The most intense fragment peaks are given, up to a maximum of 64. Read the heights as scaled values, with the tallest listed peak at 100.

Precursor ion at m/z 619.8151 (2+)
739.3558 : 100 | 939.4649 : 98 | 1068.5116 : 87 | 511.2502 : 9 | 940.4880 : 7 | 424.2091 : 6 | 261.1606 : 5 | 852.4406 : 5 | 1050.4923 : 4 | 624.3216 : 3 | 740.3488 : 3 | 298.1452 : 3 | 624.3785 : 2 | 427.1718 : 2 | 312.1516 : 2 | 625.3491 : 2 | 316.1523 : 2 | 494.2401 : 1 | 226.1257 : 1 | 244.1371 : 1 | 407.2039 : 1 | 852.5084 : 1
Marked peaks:
y2	261.1606
y3	424.2091
y4	511.2502
y5	624.3216
y6	739.3558
y7	852.4406
y8	939.4649
y9	1068.5116
y2-NH3	244.1371
y3-NH3	407.2039
y4-NH3	494.2401
y9-H2O	1050.4923
int. SLD	316.1523
y6 isotope	740.3488
First choice: GIESLDLSYNK
Estimated probability: 99%
Modifications: none | Molecular formula: C54H87N13O20 | Calculated monoisotopic mass: 1237.6190 Da | Precursor mass error: -2.7 ppm | Intensity explained: 94% | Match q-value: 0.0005 | Protein: Leucine-rich repeat-containing N-terminal plant-type domain-containing protein (COLO4_30249, A0A1R3H9S0) | Location: 322-332 | Precursor neutral mass: 1237.616 Da

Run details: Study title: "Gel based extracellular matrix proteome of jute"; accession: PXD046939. The analysed material came from Corchorus olitorius. Digestion of the proteins employed trypsin. Which instrument? TripleTOF 6600.